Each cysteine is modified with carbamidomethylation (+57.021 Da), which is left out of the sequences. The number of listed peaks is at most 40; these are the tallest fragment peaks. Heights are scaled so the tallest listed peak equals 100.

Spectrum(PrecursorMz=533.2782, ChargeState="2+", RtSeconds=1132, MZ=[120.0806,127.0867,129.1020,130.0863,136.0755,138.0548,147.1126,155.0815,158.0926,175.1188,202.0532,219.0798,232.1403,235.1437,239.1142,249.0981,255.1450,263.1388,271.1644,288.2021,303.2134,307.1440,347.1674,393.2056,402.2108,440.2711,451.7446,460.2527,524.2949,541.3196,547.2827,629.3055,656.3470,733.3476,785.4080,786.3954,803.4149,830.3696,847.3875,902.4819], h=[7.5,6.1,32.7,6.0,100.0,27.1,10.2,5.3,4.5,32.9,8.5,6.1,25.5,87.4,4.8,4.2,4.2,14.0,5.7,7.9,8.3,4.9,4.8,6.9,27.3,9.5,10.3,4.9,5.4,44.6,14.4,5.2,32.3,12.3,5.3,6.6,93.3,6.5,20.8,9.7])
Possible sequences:
  YVFDTHKR - secure, 99%
Mods: none | Precursor neutral mass: 1064.542 Da | Order not fixed by the main ion series: none
Peak identities: 120.08 = immonium F; 136.08 = immonium Y; 158.09 = y1-NH3; 175.12 = y1; 235.14 = a2; 239.11 = int. TH; 263.14 = b2; 271.16 = y4++; 303.21 = y2; 393.21 = y6-H2O++; 402.21 = y6++; 440.27 = y3; 451.74 = y7++; 524.29 = y4-NH3; 541.32 = y4; 656.35 = y5; 785.41 = y6-H2O; 786.40 = y6-NH3; 803.41 = y6; 902.48 = y7

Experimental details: The sample was obtained from Homo sapiens. Recorded for this sample: clinical group: histologically normal; time: fetal; material: ovary; extract: basic reversed-phase peptide fractionation; method: basic reversed-phase fractionation, LTQ Orbitrap Elite; fraction: 11. Digest: trypsin. Fragmentation method: HCD.